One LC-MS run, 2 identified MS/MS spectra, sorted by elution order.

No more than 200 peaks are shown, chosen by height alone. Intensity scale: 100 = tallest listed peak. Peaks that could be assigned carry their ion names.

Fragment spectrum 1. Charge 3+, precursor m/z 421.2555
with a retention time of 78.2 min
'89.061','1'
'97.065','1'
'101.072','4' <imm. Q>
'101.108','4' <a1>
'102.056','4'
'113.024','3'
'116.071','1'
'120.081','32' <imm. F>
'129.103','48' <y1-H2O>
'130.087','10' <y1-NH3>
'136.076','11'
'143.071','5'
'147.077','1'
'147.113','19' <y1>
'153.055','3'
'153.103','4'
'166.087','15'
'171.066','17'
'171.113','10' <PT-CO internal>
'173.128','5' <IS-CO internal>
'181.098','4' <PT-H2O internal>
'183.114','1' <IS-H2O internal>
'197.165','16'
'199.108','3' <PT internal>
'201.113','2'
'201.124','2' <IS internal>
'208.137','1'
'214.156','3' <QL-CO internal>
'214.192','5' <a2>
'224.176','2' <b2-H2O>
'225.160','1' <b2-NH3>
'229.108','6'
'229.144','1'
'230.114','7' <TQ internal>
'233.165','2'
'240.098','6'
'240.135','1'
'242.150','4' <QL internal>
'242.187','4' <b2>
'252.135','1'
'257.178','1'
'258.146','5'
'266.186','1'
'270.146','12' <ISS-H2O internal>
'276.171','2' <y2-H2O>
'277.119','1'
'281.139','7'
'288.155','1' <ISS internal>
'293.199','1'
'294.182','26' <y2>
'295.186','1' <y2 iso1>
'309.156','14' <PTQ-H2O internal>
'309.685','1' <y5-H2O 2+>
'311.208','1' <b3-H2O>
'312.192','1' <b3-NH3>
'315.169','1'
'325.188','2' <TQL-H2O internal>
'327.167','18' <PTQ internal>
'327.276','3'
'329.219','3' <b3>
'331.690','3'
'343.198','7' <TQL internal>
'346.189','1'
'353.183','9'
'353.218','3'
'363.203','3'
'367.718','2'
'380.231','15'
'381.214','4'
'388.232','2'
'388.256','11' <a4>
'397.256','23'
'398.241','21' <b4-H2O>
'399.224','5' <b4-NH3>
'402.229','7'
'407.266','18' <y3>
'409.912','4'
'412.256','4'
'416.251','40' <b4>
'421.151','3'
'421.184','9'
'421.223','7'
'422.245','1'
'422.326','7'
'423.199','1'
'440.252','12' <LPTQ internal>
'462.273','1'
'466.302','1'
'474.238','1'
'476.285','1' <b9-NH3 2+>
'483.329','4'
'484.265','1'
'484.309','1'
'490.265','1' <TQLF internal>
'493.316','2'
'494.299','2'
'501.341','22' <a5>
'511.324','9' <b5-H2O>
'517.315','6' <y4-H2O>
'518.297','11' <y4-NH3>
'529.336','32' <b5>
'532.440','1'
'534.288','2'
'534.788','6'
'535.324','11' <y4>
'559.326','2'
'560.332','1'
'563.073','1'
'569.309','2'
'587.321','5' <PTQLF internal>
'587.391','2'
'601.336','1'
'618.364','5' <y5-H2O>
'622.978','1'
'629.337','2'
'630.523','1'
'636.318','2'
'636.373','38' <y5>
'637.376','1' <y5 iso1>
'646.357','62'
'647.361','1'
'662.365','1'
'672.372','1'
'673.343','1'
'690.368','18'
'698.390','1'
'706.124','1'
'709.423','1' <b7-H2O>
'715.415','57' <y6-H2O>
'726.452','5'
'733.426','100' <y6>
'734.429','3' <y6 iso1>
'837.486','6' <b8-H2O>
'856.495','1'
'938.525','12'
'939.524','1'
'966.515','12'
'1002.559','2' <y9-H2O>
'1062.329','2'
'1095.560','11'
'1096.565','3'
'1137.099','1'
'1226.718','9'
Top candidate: KISSLPTQLFK
Estimated confidence: confident
Bond coverage: 9 of 10 | Protein match: Insulin-like growth factor 1 (IGF1, P05019) | Position in protein: 3-13 | Measured neutral mass: 1260.745 Da

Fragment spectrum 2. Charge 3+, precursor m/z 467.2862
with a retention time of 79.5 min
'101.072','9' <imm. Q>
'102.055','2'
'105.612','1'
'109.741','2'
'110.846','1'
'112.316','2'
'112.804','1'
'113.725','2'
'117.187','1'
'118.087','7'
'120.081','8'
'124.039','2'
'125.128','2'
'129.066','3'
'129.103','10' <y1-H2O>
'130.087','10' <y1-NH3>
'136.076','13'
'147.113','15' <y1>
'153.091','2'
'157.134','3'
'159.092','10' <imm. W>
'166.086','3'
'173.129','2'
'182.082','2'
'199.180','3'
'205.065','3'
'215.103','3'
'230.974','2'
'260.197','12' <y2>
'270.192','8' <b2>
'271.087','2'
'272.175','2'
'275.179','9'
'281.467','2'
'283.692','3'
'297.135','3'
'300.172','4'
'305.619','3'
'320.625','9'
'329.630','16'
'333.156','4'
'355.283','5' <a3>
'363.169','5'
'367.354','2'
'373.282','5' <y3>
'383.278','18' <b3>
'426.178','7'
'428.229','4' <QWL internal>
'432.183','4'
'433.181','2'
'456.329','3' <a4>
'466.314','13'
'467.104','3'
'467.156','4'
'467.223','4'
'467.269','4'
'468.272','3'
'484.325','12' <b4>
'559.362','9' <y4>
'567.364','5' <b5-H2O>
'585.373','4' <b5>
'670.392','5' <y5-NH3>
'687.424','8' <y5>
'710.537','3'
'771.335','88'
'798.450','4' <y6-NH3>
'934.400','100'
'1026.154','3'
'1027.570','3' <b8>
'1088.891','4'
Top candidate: RLITTQQWLIK
Estimated confidence: confident
Bond coverage: 9 of 10 | Protein match: ATP synthase F(0) complex subunit a (MT-ATP6, P00846) | Position in protein: 41-51 | Measured neutral mass: 1398.837 Da

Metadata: Derived from Homo sapiens. Survey of the MHC class I immunopeptidome of primary high-grade serous ovarian cancer tumors to find tumor-specific antigens, including those from non-exonic and aberrantly expressed sequences. Each tumor was analysed separately, with some tumors injected twice; there are no treatment or control groups. Recorded for this sample: material: ovarian tumor tissue; clinical group: high-grade serous ovarian carcinoma; extract: MHC class I immunoprecipitated peptides (W6/32). Peptides analyzed as is, no protease digest. Mass spectrometer: Q Exactive HF.